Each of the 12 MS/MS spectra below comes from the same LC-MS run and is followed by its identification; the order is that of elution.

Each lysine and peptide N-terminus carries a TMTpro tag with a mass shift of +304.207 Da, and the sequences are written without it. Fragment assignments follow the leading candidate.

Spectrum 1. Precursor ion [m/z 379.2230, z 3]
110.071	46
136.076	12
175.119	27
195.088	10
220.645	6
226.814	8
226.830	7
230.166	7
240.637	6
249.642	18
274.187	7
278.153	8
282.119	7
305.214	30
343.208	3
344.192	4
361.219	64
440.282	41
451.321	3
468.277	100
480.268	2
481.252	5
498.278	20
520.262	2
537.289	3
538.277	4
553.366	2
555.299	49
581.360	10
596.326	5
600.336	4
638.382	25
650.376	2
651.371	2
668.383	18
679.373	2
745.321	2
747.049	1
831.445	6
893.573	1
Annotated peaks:
  110.07 imm(H)
  136.08 imm(Y)
  175.12 y1
  195.09 int. GH
  240.64 y4-H2O^2
  249.64 y4^2
  274.19 y2
  278.15 y5^2
  282.12 int. GHS
  305.21 cleaved tag
  343.21 y3-H2O
  344.19 y3-NH3
  361.22 y3
  440.28 a1
  468.28 b1
  480.27 y4-H2O
  481.25 y4-NH3
  498.28 y4
  537.29 y5-H2O
  538.28 y5-NH3
  553.37 a2
  555.30 y5
  581.36 b2
  638.38 b3
  650.38 y6-H2O
  668.38 y6
Proposed sequence: YIGHSVR
Certainty: high
Chemical formula: C45[13C]7H83N13[15N]2O13
Order taken from the database: none

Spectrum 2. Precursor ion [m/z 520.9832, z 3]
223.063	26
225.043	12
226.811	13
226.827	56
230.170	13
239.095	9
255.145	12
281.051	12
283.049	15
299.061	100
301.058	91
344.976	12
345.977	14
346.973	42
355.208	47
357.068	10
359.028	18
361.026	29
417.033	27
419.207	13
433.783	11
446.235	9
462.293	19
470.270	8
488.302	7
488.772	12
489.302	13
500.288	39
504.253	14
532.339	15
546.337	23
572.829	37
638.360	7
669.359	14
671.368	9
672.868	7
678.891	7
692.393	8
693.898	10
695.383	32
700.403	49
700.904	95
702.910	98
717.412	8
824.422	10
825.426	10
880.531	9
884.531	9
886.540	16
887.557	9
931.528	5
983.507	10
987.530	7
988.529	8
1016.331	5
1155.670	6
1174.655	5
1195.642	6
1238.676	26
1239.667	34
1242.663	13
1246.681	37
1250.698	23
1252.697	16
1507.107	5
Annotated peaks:
  255.15 y2-NH3
  355.21 y3-H2O
  433.78 b2^2
  462.29 b3^2
  470.27 y4
  546.34 b5^2
  638.36 y6
  695.38 y7
  824.42 y8
  825.43 y8 13C
Proposed sequence: KEGPAPTPR
Certainty: fairly high
Chemical formula: C57[13C]14H119N15[15N]4O19
Order taken from the database: P4-A5, P6-R9

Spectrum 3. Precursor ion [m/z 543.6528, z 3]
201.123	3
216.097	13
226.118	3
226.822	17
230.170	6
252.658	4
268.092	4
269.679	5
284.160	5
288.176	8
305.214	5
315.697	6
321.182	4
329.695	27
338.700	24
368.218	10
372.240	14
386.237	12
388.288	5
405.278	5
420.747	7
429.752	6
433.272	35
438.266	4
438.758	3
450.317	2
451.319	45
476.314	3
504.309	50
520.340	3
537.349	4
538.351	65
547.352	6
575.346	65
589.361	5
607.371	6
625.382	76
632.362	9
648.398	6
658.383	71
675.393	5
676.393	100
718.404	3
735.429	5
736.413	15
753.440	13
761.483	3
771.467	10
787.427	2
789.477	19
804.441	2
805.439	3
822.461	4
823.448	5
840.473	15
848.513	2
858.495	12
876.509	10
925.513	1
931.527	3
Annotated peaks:
  201.12 int. LS
  216.10 int. SQ
  269.68 y2^2
  305.21 cleaved tag
  368.22 y4-H2O^2
  405.28 a1
  433.27 b1
  451.32 y1
  476.31 a2
  504.31 b2
  520.34 y2-H2O
  538.35 y2
  547.35 a3
  575.35 b3
  607.37 y3-H2O
  625.38 y3
  648.40 a4
  658.38 b4-H2O
  676.39 b4
  735.43 y4-H2O
  736.41 y4-NH3
  753.44 y4
  761.48 a5
  771.47 b5-H2O
  789.48 b5
  822.46 y5-H2O
  823.45 y5-NH3
  840.47 y5
  848.51 a6
  858.50 b6-H2O
  876.51 b6
Proposed sequence: QAATLSQSSK
Certainty: high
Chemical formula: C57[13C]14H123N15[15N]4O23
Order taken from the database: none

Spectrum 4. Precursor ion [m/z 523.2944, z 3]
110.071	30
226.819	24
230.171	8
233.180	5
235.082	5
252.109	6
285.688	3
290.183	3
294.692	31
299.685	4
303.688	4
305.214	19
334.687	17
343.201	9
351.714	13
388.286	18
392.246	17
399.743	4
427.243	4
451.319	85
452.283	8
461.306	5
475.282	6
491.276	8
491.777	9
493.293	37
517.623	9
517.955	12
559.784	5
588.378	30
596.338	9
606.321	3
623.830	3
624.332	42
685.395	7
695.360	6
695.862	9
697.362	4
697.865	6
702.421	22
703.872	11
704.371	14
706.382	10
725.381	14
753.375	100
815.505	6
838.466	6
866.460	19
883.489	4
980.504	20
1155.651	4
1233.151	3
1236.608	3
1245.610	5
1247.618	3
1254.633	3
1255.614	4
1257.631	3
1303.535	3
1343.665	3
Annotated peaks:
  110.07 imm(H)
  252.11 int. NH
  294.69 y2^2
  305.21 cleaved tag
  343.20 y3-NH3^2
  351.71 y3^2
  392.25 b1
  399.74 y4-NH3^2
  451.32 y1
  475.28 b2-H2O
  493.29 b2
  517.62 parent-NH3^3
  517.96 parent-NH3^3 13C
  588.38 y2
  596.34 a3
  606.32 b3-H2O
  624.33 b3
  685.40 y3-NH3
  702.42 y3
  725.38 a4
  753.38 b4
  815.51 y4
  838.47 a5
  866.46 b5
  980.50 b6
Proposed sequence: STMEINHK
Certainty: high
Chemical formula: C55[13C]14H116N14[15N]4O20S
Order taken from the database: none

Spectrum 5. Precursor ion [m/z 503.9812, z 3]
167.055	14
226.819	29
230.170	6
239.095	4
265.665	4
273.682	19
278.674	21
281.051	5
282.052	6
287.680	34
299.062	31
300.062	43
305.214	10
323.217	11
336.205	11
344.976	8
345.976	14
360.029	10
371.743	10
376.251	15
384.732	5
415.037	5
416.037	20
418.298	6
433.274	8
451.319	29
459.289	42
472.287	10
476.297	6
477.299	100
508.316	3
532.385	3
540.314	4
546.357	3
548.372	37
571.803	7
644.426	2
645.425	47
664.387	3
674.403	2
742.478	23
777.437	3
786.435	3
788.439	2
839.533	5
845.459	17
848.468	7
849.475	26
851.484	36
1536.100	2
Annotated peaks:
  305.21 cleaved tag
  323.22 y3^2
  371.74 y4^2
  376.25 b1
  451.32 y1
  459.29 b2-H2O
  477.30 b2
  546.36 a3
  548.37 y2
  645.43 y3
  742.48 y4
  839.53 y5
Proposed sequence: ATPPPPPPK
Certainty: high
Chemical formula: C59[13C]14H118N12[15N]4O17
Order taken from the database: none

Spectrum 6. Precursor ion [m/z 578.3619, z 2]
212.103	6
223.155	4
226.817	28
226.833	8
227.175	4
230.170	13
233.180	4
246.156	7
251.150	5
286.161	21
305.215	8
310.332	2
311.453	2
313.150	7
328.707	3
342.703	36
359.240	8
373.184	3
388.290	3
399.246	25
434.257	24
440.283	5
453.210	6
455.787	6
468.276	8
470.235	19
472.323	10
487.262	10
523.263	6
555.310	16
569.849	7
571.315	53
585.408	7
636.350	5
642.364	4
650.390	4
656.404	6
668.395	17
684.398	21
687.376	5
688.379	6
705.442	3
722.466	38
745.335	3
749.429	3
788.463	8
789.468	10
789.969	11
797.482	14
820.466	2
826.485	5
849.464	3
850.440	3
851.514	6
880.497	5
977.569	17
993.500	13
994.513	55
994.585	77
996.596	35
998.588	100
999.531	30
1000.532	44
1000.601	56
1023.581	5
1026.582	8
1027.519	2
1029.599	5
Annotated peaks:
  246.16 y2
  305.22 cleaved tag
  359.24 y3
  399.25 b4^2
  434.26 b1
  455.79 b5^2
  472.32 y4
  569.85 parent-NH3^2
  571.32 b2
  585.41 y5
  656.40 a3
  684.40 b3
  705.44 y6-NH3
  722.47 y6
  797.48 b4
Proposed sequence: EHILLAR
Certainty: fairly high
Chemical formula: C46[13C]7H91N13[15N]2O13
Order taken from the database: A6-R7

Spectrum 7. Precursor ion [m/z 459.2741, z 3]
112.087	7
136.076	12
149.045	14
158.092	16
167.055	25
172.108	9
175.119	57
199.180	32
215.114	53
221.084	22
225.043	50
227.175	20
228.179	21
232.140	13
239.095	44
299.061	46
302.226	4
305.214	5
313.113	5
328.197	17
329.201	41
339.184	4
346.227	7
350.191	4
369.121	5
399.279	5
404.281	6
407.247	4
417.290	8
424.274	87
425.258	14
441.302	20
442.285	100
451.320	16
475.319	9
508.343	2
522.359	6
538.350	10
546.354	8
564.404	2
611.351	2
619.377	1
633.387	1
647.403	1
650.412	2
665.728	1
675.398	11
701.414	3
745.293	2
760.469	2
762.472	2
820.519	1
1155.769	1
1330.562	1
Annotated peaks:
  136.08 imm(Y)
  305.21 cleaved tag
  404.28 b1
  451.32 y1
  475.32 b2
  538.35 y2
  546.35 b3
  647.40 a4
  675.40 b4
  701.41 y3
Proposed sequence: VAAEYSK
Certainty: fairly high
Chemical formula: C50[13C]14H104N10[15N]4O18
Order taken from the database: none

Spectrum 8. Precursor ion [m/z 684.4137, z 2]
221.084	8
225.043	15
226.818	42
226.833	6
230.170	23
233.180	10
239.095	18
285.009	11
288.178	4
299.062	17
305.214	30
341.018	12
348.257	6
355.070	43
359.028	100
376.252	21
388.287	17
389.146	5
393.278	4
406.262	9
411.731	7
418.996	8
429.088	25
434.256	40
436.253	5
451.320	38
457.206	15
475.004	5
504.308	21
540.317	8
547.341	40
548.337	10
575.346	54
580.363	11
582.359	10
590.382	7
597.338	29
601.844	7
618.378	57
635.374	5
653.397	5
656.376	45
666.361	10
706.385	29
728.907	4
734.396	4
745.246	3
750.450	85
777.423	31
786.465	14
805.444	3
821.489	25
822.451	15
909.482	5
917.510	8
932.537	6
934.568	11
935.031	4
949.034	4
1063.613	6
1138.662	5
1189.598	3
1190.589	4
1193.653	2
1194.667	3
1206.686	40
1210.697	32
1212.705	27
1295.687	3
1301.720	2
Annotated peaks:
  305.21 cleaved tag
  406.26 a1
  434.26 b1
  451.32 y1
  547.34 b2
  582.36 y2
  590.38 a3
  618.38 b3
  653.40 y3
  750.45 y4
  786.47 b5
  821.49 y5
  917.51 b6
  934.57 y6
Proposed sequence: ELAPAMK
Certainty: high
Chemical formula: C49[13C]14H108N10[15N]4O16S
Order taken from the database: none

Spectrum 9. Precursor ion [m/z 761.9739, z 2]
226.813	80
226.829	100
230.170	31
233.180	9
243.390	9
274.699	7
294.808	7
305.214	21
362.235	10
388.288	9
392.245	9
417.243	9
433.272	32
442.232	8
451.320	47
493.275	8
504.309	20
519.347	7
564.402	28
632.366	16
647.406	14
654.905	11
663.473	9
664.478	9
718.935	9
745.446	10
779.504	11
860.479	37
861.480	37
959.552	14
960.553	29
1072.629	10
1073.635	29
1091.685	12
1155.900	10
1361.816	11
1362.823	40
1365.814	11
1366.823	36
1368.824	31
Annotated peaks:
  305.21 cleaved tag
  433.27 b1
  451.32 y1
  504.31 b2
  564.40 y2
  632.37 b3
  663.47 y3
  745.45 b4
  860.48 b5
  861.48 b5 13C
  959.55 b6
  1072.63 b7
Proposed sequence: QAQLDVLK
Certainty: high
Chemical formula: C56[13C]14H121N13[15N]4O19
Order taken from the database: none

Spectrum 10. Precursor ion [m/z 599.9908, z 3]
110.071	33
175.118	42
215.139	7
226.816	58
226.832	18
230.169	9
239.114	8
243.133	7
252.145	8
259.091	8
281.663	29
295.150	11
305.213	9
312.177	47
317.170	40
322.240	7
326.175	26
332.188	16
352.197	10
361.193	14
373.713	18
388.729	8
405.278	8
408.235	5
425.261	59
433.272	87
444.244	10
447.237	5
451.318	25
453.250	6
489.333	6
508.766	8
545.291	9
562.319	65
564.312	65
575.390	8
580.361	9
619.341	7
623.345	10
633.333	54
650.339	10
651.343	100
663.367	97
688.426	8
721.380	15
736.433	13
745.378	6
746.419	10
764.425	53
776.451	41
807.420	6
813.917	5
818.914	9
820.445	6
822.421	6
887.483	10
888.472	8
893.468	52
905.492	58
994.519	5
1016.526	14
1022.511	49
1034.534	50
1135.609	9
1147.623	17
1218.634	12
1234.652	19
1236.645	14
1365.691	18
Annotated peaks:
  110.07 imm(H)
  175.12 y1
  215.14 int. LT
  239.11 int. TH
  243.13 int. LE
  259.09 int. EE
  281.66 y4^2
  295.15 y2-NH3
  305.21 cleaved tag
  312.18 y2
  332.19 y5^2
  352.20 int. LTH
  388.73 y6^2
  405.28 a1
  408.24 y3-NH3
  425.26 y3
  433.27 b1
  444.24 y7-H2O^2
  453.25 y7^2
  508.77 y8-H2O^2
  545.29 y4-NH3
  562.32 y4
  564.31 b2
  623.35 a3
  633.33 b3-H2O
  651.34 b3
  663.37 y5
  736.43 a4
  746.42 b4-H2O
  764.43 b4
  776.45 y6
  887.48 y7-H2O
  888.47 y7-NH3
  893.47 b5
  905.49 y7
  994.52 a6
  1016.53 y8-H2O
  1022.51 b6
  1034.53 y8
  1147.62 y9
  1218.63 b8-H2O
  1234.65 y10
  1236.65 b8
  1365.69 y11
Proposed sequence: QMSLEELTHLHR
Certainty: high
Chemical formula: C71[13C]7H129N21[15N]2O23S
Order taken from the database: none

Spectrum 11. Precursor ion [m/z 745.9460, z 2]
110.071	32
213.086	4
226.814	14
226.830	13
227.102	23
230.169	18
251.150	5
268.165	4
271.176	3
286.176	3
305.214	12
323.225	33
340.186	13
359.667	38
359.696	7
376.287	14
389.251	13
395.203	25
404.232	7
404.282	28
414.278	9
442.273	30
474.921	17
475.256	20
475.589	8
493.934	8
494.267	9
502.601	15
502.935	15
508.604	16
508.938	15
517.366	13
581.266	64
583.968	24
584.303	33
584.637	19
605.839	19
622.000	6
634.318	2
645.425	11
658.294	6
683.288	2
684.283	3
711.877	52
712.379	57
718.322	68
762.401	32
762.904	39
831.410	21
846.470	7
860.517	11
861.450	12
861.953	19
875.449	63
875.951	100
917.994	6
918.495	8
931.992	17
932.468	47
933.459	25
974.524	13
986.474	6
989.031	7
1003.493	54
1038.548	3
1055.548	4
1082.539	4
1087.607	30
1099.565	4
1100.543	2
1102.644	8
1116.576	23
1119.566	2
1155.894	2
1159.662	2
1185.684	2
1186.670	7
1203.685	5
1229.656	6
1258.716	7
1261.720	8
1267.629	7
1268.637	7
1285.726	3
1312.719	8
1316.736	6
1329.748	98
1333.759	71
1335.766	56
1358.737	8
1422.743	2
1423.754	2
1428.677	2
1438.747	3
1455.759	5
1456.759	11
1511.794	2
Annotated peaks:
  271.18 y2-NH3
  305.21 cleaved tag
  376.29 a1
  389.25 y3
  404.28 b1
  517.37 b2
  645.43 b3
  846.47 y7
  860.52 b5
  974.52 y8
  1087.61 y9
  1102.64 b7
  1185.68 b8-H2O
  1186.67 b8-NH3
  1203.69 b8
Proposed sequence: VIQQSIETIR
Certainty: fairly high
Chemical formula: C59[13C]7H116N16[15N]2O20
Order taken from the database: Q4-S5, I6-E7, I9-R10

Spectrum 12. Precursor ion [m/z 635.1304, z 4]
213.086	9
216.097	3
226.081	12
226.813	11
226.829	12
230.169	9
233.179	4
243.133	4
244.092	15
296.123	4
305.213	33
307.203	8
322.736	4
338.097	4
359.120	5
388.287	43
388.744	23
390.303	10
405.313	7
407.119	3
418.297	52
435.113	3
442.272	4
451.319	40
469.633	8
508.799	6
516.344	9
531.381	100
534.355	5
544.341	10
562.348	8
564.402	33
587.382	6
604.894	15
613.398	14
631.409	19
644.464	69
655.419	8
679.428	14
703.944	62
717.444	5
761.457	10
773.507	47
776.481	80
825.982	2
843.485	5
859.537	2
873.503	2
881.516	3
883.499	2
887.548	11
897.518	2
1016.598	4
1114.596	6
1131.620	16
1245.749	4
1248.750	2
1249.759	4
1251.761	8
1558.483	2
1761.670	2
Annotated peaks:
  213.09 int. DP
  216.10 int. EN-CO
  226.08 int. EN-H2O
  243.13 int. LE
  244.09 int. EN
  305.21 cleaved tag
  359.12 int. NED
  388.74 y4^2
  390.30 a1
  418.30 b1
  451.32 y1
  469.63 y7^3
  516.34 int. TK-H2O
  531.38 b2
  534.36 int. TK
  564.40 y2
  604.89 y5^2
  613.40 int. PTK-H2O
  631.41 int. PTK
  644.46 b3
  655.42 y6^2
  679.43 y3
  703.94 y7^2
  761.46 y8^2
  773.51 b4
  776.48 y4
  825.98 y9^2
  843.49 int. PTKPD
  881.52 b10^2
  887.55 b5
  1016.60 b6
  1114.60 b7-NH3
  1131.62 b7
Proposed sequence: LILENEDPTKPDLK
Certainty: high
Chemical formula: C96[13C]21H196N20[15N]6O34
Order taken from the database: none

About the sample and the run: The sample analysed here came from Bdellovibrio bacteriovorus HD100. Experimental condition: strain: HD100 and K-12 MG1655; material: cell pellet; genotype: wild type; medium: Ca/HEPES buffer. The protein sample was treated with trypsin for digestion. Instrument for these spectra: Orbitrap Fusion Lumos.